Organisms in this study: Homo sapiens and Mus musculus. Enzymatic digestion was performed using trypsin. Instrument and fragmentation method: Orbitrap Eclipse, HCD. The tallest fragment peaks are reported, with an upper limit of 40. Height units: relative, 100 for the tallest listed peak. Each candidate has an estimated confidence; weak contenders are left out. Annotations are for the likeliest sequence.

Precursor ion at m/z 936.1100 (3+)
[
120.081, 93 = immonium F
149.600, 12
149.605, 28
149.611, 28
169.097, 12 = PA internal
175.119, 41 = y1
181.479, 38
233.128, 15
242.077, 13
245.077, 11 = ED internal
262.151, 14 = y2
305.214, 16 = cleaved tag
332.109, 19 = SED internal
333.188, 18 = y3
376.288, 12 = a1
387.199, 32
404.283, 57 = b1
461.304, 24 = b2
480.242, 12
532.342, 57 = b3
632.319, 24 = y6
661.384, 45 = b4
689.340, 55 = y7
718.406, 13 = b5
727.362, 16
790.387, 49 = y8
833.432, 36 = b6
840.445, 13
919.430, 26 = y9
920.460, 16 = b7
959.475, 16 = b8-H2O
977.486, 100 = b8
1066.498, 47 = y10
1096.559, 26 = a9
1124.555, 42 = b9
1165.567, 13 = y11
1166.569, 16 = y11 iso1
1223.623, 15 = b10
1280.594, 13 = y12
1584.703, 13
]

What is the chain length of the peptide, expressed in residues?
25 residues.

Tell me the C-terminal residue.
That is arginine (R).

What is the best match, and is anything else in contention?
(tmtpro)-VGAEGDSGFVSSEDVFETGPAMASR (confident, 99%)

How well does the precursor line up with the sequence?
Since the calculated m/z is 936.1102, the error works out to -0.2 ppm.

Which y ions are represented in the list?
y1, y2, y3, y6, y7, y8, y9, y10, y11 and y12.

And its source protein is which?
Neuronal cell adhesion molecule (Nrcam, Q810U4, Mus musculus), residues 1088 to 1112.

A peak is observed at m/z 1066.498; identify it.
The ion at m/z 1066.498 is y10, corresponding to the last 10 residues (FETGPAMASR), charge 1+.